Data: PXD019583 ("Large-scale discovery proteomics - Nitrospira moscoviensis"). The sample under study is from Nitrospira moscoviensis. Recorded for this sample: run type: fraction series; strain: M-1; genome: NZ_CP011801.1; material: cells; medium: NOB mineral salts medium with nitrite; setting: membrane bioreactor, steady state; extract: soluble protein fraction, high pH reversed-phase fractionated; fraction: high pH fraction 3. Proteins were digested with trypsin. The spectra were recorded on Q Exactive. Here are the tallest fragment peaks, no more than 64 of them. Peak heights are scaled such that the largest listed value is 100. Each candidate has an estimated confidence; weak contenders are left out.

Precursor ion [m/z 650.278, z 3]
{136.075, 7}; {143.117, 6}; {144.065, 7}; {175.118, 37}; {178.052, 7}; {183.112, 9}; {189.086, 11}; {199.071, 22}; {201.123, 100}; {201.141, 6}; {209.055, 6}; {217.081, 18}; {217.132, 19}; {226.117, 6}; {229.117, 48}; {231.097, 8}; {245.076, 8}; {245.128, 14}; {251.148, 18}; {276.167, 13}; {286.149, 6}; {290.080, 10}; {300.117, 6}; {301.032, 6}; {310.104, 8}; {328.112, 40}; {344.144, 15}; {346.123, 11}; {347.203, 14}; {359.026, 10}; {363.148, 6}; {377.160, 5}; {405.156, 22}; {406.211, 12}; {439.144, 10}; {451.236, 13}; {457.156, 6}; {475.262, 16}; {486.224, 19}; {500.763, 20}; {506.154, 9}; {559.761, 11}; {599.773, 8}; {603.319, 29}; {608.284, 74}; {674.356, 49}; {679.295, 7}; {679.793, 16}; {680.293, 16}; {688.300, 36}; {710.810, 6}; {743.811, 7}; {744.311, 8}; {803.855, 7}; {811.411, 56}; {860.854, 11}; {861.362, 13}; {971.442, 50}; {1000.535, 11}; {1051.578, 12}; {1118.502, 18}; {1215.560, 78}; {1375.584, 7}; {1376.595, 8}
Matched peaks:
y(1): 175.12
int. DT-CO: 189.09
int. DT-H2O: 199.07
a(2): 201.12
int. DT: 217.08
int. PF-CO: 217.13
b(2): 229.12
int. TE: 231.10
int. ED: 245.08
int. PF: 245.13
y(2): 276.17
int. EC[+57.0215]: 290.08
int. EDT-H2O: 328.11
b(3): 344.14
int. EDT: 346.12
y(3): 347.20
int. C[+57.0215]PF: 405.16
y(7)++: 406.21
y(4): 475.26
y(8)++: 486.22
int. DTEC[+57.0215]: 506.15
y(9)++: 559.76
y(10)-NH3++: 599.77
y(5): 603.32
y(10)++: 608.28
y(6): 674.36
y(11)-H2O++: 679.30
y(11)-NH3++: 679.79
y(11)-NH3++ isotope: 680.29
y(11)++: 688.30
y(12)-H2O++: 743.81
y(12)-NH3++: 744.31
y(7): 811.41
y(14)++: 860.85
y(14)++ isotope: 861.36
y(8): 971.44
y(9): 1118.50
y(10): 1215.56
y(11): 1375.58
y(11) isotope: 1376.60
Peptide call: VEDTEC[+57.0215]PFC[+57.0215]HAQQATR
Confidence: confident, 99%
Molecular formula: C79H121N25O29S2
Theoretical neutral mass: 1947.8203 Da
Matched intensity: 83%
Bonds covered: 13 of 15
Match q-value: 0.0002
Protein: Putative regulatory protein FmdB zinc ribbon domain-containing protein (NITMOv2_1099, A0A0K2G9B5)
Position in protein: 25-40
Taxon: Nitrospira moscoviensis
Measured neutral mass: 1947.812 Da